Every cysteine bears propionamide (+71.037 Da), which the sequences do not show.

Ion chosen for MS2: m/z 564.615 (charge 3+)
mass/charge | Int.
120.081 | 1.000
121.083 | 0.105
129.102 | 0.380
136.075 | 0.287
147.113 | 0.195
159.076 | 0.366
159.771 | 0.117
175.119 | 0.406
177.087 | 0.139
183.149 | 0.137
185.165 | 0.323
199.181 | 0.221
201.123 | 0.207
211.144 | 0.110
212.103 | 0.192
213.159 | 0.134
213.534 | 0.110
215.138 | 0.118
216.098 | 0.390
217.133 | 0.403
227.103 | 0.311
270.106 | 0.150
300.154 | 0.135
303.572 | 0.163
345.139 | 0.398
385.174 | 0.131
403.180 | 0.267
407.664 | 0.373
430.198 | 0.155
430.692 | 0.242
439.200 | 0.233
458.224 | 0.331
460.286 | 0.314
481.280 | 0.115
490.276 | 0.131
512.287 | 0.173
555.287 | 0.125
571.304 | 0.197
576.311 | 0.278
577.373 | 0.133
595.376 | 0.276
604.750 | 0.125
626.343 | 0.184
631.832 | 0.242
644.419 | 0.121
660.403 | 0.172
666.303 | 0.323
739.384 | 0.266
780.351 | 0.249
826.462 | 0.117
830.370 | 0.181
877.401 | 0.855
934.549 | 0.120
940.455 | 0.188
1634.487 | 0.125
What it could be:
1) SQEIIPFPNTQMMR (confidence 0.99)
Calculated monoisotopic mass: 1690.8171 Da
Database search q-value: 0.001
Protein: Tyrosyl-DNA phosphodiesterase 2 (TDP2, A7YWI9)
Protein positions: 195-208
Protein's organism: Bos taurus
What each peak is: F immonium (120.08), y7 (877.40), y1 (175.12), b3 (345.14), b2 (216.10), b4 (458.22), y5 (666.30), y6 (780.35), y7-17^2 (430.69), y7^2 (439.20), b5 (571.30), y7-18^2 (430.20), F immonium+i (121.08)

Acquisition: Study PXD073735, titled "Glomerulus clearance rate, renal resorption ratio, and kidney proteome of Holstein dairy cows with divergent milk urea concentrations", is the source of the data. The material is from Bos taurus. Proteins were digested with trypsin. Acquisition was done on Q Exactive HF.